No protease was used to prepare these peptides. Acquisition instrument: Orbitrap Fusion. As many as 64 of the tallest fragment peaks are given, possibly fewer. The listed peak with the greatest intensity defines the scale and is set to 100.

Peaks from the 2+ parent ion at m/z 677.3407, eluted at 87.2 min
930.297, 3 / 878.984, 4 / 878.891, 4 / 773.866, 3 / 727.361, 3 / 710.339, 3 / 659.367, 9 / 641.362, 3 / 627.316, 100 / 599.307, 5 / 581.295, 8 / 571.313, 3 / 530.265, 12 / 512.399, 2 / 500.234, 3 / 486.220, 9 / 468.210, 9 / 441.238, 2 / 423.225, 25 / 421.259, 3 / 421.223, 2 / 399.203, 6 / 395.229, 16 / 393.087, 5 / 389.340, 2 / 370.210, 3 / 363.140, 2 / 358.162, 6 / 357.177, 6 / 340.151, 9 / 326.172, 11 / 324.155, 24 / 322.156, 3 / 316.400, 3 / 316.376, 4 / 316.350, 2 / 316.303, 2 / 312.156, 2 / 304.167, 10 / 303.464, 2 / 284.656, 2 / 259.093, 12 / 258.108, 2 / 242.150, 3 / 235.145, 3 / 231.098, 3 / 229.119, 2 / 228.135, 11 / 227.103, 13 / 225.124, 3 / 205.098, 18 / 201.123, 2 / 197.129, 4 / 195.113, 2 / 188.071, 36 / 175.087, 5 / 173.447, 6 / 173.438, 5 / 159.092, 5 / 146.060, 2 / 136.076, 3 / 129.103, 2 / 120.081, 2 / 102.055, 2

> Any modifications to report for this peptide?
Negative.

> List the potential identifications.
- EEVQLQPPEVW | 99%

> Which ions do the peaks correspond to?
mz,ion
102.055,a1
159.092,immonium W
195.113,int PP
201.123,int EV-28
205.098,y1
227.103,int PE
228.135,int VQ
229.119,int EV
231.098,a2
242.150,int QL
259.093,b2
304.167,y2
324.155,int PPE
326.172,int PEV
340.151,b3-18
357.177,int EVQ
358.162,b3
370.210,int QLQ
423.225,int PPEV
468.210,b4-18
486.220,b4
530.265,y4
571.313,a5
581.295,b5-18
599.307,b5
627.316,y5
710.339,b6-17
727.361,b6

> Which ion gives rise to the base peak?
The identity of the m/z 627.316 peak is y5: the last 5 residues (PPEVW), charge 1+.

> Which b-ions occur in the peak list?
b2, b3, b4, b5 and b6.

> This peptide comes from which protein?
E3 ubiquitin-protein ligase TRIM41 (TRIM41, Q8WV44), residues 390 to 400.